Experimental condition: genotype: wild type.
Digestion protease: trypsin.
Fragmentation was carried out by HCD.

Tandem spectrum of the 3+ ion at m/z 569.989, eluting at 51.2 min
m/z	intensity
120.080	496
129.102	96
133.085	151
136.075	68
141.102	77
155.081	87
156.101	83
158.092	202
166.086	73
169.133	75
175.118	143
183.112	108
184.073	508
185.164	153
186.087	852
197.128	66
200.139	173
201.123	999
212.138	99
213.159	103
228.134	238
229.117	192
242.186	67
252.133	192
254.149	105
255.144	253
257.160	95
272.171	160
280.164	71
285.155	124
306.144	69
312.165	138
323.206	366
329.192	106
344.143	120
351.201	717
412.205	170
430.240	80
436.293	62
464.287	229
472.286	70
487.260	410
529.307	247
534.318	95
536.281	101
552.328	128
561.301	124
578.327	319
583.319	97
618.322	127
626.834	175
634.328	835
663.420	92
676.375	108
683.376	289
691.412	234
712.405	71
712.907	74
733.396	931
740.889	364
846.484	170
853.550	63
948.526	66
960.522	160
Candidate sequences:
1. (cam)-AGVPPGVINIVFGTGPR | 75%
Explained peaks: {"175.118": "y1", "272.171": "y2", "329.192": "y3", "430.240": "y4", "487.260": "y5", "634.328": "y6", "733.396": "y7", "846.484": "y8", "960.522": "y9", "712.405": "y14²⁺", "186.087": "b2", "285.155": "b3", "536.281": "b6", "255.144": "y2-NH3", "312.165": "y3-NH3", "578.327": "y11-NH3²⁺", "158.092": "a2", "257.160": "a3", "155.081": "internal PG", "169.133": "internal VP-CO", "185.164": "internal VI-CO", "197.128": "internal VP", "200.139": "internal IN-CO", "213.159": "internal VI", "228.134": "internal IN", "252.133": "internal PPG", "254.149": "internal GVP", "306.144": "internal FGT", "351.201": "internal GVPP", "464.287": "internal PPGVI", "120.080": "imm(F)", "712.907": "y14²⁺ M+1"}